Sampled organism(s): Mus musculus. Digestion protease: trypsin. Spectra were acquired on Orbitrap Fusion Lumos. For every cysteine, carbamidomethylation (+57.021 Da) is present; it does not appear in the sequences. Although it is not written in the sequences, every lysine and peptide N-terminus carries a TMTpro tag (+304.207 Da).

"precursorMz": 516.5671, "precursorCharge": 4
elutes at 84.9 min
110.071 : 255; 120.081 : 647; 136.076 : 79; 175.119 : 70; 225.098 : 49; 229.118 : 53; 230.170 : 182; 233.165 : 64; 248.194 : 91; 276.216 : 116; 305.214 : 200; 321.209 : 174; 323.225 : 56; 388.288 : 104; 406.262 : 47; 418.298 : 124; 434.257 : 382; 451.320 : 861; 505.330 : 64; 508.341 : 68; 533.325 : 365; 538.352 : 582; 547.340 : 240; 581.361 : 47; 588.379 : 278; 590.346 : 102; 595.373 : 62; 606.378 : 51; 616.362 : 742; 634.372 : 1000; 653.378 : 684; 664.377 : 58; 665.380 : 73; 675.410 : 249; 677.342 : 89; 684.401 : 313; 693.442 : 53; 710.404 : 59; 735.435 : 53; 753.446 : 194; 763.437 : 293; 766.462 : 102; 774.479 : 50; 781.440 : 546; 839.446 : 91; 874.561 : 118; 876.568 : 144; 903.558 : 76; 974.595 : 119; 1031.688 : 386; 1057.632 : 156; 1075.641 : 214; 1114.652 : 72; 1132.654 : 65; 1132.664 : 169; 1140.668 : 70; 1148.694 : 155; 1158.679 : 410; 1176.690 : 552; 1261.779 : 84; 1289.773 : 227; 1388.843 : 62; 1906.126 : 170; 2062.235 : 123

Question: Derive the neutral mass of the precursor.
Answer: A neutral mass of 2062.239 Da follows from (m/z − 1.00728) × 4.

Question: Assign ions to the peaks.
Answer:
- 110.07: imm. H
- 305.21: tag ion
- 451.32: y1
- 588.38: y2
- 675.41: y3
- 774.48: y4
- 903.56: b5
- 974.60: b6
- 1057.63: b7-H2O
- 1075.64: b7
- 1148.69: a8
- 1158.68: b8-H2O
- 1176.69: b8
- 1261.78: a9
- 1289.77: b9
- 1388.84: b10

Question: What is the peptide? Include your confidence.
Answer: RLESIATTLVSHK (prob. 0.98)

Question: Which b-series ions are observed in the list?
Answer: b5, b6, b7, b8, b9 and b10.

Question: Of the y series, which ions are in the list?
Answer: y1, y2, y3 and y4.

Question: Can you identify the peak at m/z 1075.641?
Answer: The signal at m/z 1075.641 corresponds to b7, namely the first 7 residues (RLESIAT), charge 1+.